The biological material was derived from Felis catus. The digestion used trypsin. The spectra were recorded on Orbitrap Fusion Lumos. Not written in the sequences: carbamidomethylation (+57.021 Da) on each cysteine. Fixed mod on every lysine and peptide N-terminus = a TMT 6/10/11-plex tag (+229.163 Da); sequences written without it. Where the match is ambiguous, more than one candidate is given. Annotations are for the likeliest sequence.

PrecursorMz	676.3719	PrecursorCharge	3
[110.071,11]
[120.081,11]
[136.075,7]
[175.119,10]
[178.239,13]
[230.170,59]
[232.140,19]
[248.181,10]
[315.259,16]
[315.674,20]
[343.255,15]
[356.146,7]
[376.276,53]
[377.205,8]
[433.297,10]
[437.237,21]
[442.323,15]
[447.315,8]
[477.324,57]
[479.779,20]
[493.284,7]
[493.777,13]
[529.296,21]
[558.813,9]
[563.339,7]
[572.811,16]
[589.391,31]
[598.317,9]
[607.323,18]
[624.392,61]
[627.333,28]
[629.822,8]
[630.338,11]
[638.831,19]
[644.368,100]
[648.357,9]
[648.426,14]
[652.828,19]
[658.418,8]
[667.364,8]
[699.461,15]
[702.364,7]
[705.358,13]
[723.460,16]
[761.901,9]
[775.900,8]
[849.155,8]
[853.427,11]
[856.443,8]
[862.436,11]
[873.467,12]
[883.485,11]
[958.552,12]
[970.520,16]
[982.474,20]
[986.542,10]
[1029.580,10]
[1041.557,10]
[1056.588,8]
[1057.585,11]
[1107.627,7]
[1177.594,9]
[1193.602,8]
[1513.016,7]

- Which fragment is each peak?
  376.276 is y1 +K, 477.324 is y2 +T, 624.392 is y3 +F, 723.460 is y4 +V, 883.485 is y5 +C, 970.520 is y6 +S, 1041.557 is y7 +A, 630.338 is b3 +RED, 315.674 is b3^2, 873.467 is b6 +VSG, 437.237 is b6^2, 986.542 is b7 +I, 493.777 is b7^2, 1057.585 is b8 +A, 529.296 is b8^2, 572.811 is b9^2 +S, 652.828 is b10^2 +C, 702.364 is b11^2 +V, 775.900 is b12^2 +F, 856.443 is b6-NH3, 958.552 is a7, 120.081 is immonium F, 230.170 is intact tag

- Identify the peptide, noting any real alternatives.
  1) REDVSGIASCVFTK (very high, 99%)